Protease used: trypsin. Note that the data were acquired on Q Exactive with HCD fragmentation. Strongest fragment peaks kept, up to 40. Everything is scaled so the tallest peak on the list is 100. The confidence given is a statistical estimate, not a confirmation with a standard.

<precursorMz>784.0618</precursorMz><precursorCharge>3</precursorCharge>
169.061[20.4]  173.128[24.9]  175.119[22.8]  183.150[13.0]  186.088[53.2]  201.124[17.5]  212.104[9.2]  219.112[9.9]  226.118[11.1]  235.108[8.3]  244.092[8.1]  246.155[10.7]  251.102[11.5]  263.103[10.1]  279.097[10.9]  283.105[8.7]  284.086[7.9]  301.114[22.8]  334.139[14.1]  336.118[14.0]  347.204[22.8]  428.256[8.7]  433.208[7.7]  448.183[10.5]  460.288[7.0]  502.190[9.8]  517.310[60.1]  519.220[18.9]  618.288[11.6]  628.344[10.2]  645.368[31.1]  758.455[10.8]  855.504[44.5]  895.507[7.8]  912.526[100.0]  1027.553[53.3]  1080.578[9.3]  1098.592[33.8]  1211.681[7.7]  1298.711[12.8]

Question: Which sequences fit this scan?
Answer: {"NADFAVDYGVSLADGPLQGLTAR": "99%"}

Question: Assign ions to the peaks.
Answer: y(9) 912.526 | y(5) 517.310 | y(10) 1027.553 | b(2) 186.088 | y(8) 855.504 | y(11) 1098.592 | y(6) 645.368 | int(SL-CO) 173.128 | b(3) 301.114 | y(1) 175.119 | y(3) 347.204 | b(2)-NH3 169.061 | b(5) 519.220 | int(SL) 201.124 | int(ADF) 334.139 | int(DYG) 336.118 | y(13) 1298.711 | b(6) 618.288 | int(DY-CO) 251.102 | int(DY) 279.097 | y(7) 758.455 | y(2) 246.155 | b(4) 448.183 | y(6)-NH3 628.344 | int(DF) 263.103 | int(FA) 219.112 | b(5)-NH3 502.190 | y(11)-H2O 1080.578 | b(3)-H2O 283.105 | y(8)^2 428.256 | int(DF-CO) 235.108 | int(ADG) 244.092 | b(3)-NH3 284.086 | y(9)-NH3 895.507 | y(12) 1211.681 | int(DFAV) 433.208 | y(4) 460.288

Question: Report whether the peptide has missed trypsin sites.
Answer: It has none.

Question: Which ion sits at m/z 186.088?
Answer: The signal at m/z 186.088 is annotated b(2): the first 2 residues (NA), charge 1+.